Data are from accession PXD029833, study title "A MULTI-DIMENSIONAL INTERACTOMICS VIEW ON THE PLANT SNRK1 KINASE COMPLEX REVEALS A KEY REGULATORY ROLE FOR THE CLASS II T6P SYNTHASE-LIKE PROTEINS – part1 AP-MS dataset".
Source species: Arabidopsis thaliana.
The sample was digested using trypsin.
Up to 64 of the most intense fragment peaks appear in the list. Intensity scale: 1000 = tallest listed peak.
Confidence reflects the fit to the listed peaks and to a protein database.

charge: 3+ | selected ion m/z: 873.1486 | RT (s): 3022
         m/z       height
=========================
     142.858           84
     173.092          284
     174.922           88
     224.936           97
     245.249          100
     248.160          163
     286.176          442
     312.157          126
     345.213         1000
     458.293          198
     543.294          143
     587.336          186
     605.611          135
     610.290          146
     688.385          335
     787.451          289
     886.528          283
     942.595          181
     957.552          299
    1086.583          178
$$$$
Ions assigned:
m/z 345.213: y3
m/z 286.176: b3
m/z 688.385: y6
m/z 957.552: y9
m/z 787.451: y7
m/z 173.092: b2
m/z 886.528: y8
m/z 458.293: y4
m/z 587.336: y5
m/z 1086.583: y10
m/z 248.160: y2
Possible peptides:
1) TALVDAASVSSLLTTTEAVVTEIPTK [90%]
PTMs: none | Chemical formula: C114H197N27O42 | Mass error: +5.0 ppm | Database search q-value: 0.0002 | Neutral mass: 2616.424 Da | Order not fixed by the main ion series: T1-A2, V4-T16, T25-K26